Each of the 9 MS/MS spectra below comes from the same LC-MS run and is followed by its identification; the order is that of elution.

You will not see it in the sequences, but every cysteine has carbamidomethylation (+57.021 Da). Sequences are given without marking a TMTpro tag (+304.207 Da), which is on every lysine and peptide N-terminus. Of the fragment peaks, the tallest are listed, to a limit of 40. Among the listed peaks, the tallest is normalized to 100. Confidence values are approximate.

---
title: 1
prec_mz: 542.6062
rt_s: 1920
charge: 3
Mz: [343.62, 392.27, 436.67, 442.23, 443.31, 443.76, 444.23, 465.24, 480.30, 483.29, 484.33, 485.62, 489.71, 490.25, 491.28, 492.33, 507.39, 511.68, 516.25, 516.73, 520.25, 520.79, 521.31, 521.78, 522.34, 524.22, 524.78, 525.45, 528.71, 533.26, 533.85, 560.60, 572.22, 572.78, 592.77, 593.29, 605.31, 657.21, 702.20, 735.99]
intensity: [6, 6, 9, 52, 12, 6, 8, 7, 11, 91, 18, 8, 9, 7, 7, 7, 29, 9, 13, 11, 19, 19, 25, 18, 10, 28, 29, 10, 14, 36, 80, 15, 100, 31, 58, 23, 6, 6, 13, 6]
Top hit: HPM(+15.99)GEGVDPNPR, probability 0.90
Monoisotopic mass: 1624.7952 Da; Error: +0.9 ppm; Share of listed intensity explained: 40%; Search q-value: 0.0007
Fragment assignments: 343.62 b3^2+; 442.23 b1 or y8^2+; 483.29 y4; 484.33 y4 M+1; 521.31 b2-18; 572.22 b8^2+; 592.77 y11^2+

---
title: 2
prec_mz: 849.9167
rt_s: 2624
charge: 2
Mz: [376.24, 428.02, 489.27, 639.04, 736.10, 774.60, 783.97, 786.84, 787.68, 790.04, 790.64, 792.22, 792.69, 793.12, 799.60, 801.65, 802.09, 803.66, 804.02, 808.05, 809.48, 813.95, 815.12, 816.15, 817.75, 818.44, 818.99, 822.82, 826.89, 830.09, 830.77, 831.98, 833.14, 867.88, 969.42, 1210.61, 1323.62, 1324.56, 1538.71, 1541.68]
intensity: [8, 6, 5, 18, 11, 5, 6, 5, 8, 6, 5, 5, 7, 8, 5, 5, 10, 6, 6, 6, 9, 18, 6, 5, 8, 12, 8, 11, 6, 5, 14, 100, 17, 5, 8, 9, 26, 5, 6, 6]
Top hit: APAADTTYDAENR, probability 0.90
Monoisotopic mass: 1697.8181 Da; Error: +0.4 ppm; Share of listed intensity explained: 14%; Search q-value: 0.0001; Species: Streptomyces formicae
Fragment assignments: 376.24 b1; 489.27 y4; 969.42 y8; 1210.61 b9; 1323.62 y12; 1324.56 y12 M+1

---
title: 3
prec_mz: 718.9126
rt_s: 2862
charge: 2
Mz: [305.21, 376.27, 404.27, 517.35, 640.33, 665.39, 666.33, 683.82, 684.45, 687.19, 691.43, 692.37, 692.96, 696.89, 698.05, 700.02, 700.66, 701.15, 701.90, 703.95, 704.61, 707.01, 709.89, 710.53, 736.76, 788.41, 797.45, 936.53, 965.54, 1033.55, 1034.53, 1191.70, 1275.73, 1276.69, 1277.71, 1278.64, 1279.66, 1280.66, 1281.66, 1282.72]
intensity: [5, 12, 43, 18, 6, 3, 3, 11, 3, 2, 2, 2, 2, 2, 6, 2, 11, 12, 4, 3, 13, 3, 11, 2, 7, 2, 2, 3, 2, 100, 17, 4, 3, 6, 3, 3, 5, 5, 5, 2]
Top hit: VPPQAPAPEAR, probability 0.99
Monoisotopic mass: 1435.8108 Da; Error: -0.1 ppm; Share of listed intensity explained: 62%; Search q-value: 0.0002; Species: Streptomyces formicae
Fragment assignments: 376.27 a1; 404.27 b1; 517.35 y10^2+; 640.33 y6; 709.89 p-18^2+; 797.45 b5; 936.53 y9; 965.54 b7; 1033.55 y10; 1034.53 y10 M+1; 1191.70 b9

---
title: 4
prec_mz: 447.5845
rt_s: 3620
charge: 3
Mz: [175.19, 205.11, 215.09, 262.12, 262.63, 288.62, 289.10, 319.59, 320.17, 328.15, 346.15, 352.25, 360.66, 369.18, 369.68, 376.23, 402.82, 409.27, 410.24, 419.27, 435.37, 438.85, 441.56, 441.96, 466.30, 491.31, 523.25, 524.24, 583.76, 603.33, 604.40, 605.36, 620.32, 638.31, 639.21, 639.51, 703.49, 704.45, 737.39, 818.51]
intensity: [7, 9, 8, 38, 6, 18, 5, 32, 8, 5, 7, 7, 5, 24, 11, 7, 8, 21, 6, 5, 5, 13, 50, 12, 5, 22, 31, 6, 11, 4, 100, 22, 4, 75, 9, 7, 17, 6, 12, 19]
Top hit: WIVDGGPHR, probability 0.99
Monoisotopic mass: 1339.7322 Da; Error: -0.4 ppm; Share of listed intensity explained: 79%; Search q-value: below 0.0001; Species: Streptomyces formicae
Fragment assignments: 175.19 y1; 205.11 y3^2+; 262.12 y5^2+; 319.59 y6^2+; 369.18 y7^2+; 409.27 y3; 410.24 y3 M+1; 441.56 p-18^3+; 466.30 y4; 491.31 b1; 523.25 y5; 524.24 y5 M+1; 583.76 b8^2+; 604.40 b2; 605.36 b2 M+1; 620.32 y6-18; 638.31 y6; 639.21 y6 M+1; 703.49 b3; 704.45 b3 M+1; 737.39 y7; 818.51 b4

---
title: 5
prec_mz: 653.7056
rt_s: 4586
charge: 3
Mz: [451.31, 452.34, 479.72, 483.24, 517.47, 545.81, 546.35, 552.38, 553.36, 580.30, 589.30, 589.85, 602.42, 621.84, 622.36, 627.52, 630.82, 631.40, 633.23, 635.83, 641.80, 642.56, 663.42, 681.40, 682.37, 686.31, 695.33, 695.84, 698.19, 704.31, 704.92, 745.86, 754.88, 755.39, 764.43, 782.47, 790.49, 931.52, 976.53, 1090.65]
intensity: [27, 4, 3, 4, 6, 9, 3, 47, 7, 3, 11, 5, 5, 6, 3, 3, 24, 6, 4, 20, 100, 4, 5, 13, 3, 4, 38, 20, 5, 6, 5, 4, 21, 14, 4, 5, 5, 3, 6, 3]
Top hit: LAISTWGGSTETK, probability 0.99
Monoisotopic mass: 1958.0970 Da; Error: -1.0 ppm; Share of listed intensity explained: 58%; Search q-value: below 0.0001; Species: Streptomyces formicae
Fragment assignments: 451.31 y1; 452.34 y1 M+1; 517.47 b7^2+; 545.81 b8^2+; 552.38 y2; 553.36 y2 M+1; 580.30 b9-18^2+; 589.30 b9^2+; 602.42 b3; 630.82 b10-18^2+; 635.83 y9^2+; 663.42 y3-18; 681.40 y3; 682.37 y3 M+1; 695.33 b11-18^2+; 745.86 b12-18^2+; 754.88 b12^2+; 764.43 y4-18; 782.47 y4; 790.49 b5; 976.53 b6; 1090.65 b8

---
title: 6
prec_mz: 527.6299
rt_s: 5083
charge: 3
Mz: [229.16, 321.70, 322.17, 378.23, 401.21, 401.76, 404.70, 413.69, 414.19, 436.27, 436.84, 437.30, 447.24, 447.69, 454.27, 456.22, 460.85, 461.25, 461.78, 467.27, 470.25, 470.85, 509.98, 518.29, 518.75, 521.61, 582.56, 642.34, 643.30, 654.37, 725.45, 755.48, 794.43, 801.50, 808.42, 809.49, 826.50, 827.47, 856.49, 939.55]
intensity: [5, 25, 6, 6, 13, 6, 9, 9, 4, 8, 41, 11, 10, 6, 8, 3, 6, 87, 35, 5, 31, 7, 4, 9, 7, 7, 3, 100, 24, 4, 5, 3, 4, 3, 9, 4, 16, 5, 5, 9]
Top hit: WYATLPQELR, probability 0.90
Monoisotopic mass: 1579.8683 Da; Error: -0.3 ppm; Share of listed intensity explained: 63%; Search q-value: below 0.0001; Species: Streptomyces formicae
Fragment assignments: 321.70 y5^2+; 378.23 y6^2+; 413.69 b4^2+; 461.25 b5-18^2+; 470.25 b5^2+; 509.98 b6-18^2+; 518.75 b6^2+; 642.34 y5; 643.30 y5 M+1; 654.37 b2; 725.45 b3; 755.48 y6; 808.42 b4-18; 809.49 b4-18 M+1; 826.50 b4; 827.47 b4 M+1; 856.49 y7; 939.55 b5

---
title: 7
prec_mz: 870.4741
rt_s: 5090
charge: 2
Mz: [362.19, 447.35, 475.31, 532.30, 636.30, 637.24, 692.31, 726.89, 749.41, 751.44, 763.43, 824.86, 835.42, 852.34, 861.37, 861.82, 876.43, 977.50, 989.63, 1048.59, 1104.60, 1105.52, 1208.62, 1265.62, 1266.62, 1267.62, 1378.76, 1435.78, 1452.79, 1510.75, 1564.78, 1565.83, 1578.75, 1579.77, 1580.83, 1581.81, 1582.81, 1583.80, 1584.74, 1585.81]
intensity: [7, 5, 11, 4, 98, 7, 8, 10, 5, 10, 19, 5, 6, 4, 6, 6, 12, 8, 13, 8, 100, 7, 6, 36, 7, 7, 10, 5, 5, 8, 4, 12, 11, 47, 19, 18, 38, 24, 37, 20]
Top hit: GIGCAILDYNALR, probability 0.99
Monoisotopic mass: 1738.9361 Da; Error: -1.4 ppm; Share of listed intensity explained: 61%; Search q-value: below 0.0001; Species: Streptomyces formicae
Fragment assignments: 362.19 b1; 447.35 a2; 475.31 b2; 532.30 b3; 636.30 y5; 637.24 y5 M+1; 692.31 b4; 751.44 y6; 763.43 b5; 861.37 p-18^2+; 876.43 b6; 977.50 y8; 989.63 b7; 1048.59 y9; 1104.60 b8; 1105.52 b8 M+1; 1208.62 y10; 1265.62 y11; 1266.62 y11 M+1; 1267.62 b9; 1378.76 y12; 1435.78 b11-17; 1452.79 b11; 1565.83 b12

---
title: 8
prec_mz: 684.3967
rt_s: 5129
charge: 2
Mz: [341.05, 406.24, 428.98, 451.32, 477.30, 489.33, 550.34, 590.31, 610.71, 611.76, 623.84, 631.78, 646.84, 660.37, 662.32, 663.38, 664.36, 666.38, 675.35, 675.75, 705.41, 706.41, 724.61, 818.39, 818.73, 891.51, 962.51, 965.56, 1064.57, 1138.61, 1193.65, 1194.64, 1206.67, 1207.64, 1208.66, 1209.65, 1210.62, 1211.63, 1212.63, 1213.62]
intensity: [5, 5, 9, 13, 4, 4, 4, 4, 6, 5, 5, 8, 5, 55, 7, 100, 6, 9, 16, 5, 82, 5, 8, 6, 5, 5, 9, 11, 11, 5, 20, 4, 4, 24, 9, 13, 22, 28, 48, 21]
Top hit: TALDLFVER, probability 0.99
Monoisotopic mass: 1366.7781 Da; Error: +0.5 ppm; Share of listed intensity explained: 47%; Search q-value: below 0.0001; Species: Streptomyces formicae
Fragment assignments: 406.24 b1; 477.30 b2; 550.34 y4; 590.31 b3; 663.38 y5; 664.36 y5 M+1; 675.35 p-18^2+; 705.41 b4; 706.41 b4 M+1; 818.39 b5; 891.51 y7; 962.51 y8; 965.56 b6; 1064.57 b7; 1193.65 b8; 1194.64 b8 M+1

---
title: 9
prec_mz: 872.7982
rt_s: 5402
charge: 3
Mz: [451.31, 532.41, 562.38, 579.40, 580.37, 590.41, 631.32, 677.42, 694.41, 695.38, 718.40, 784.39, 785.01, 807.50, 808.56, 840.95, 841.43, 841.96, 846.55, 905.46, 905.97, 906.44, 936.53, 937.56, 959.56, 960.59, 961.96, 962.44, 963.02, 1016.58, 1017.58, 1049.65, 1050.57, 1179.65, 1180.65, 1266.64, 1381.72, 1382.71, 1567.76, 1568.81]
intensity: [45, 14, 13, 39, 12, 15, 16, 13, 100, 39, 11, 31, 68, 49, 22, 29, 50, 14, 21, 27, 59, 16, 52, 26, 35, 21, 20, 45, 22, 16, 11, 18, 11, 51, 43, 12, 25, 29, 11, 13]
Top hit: AGVGEQLGYSDWLEIDQK, probability 0.99
Monoisotopic mass: 2615.3728 Da; Error: -0.0 ppm; Share of listed intensity explained: 77%; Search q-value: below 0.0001; Species: Streptomyces formicae
Fragment assignments: 451.31 y1; 532.41 b3; 562.38 y2-17; 579.40 y2; 580.37 y2 M+1; 590.41 b9^2+; 677.42 y3-17; 694.41 y3; 695.38 y3 M+1; 718.40 b5; 784.39 b12^2+; 807.50 y4; 808.56 y4 M+1; 841.43 b13^2+; 846.55 b6; 905.46 b14^2+; 936.53 y5; 937.56 y5 M+1; 959.56 b7; 960.59 b7 M+1; 962.44 b15^2+; 1016.58 b8; 1017.58 b8 M+1; 1049.65 y6; 1050.57 y6 M+1; 1179.65 b9; 1180.65 b9 M+1; 1266.64 b10; 1381.72 b11; 1567.76 b12; 1568.81 b12 M+1

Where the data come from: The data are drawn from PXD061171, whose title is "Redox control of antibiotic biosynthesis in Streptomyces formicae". The biological material was derived from Streptomyces formicae. The sample: material: whole-cell biomass; medium: SFM agar; time: 5 days growth. Protease used: trypsin. Instrument: Orbitrap Eclipse, CID. Fragments were measured at unit resolution, so match them within 0.5 m/z.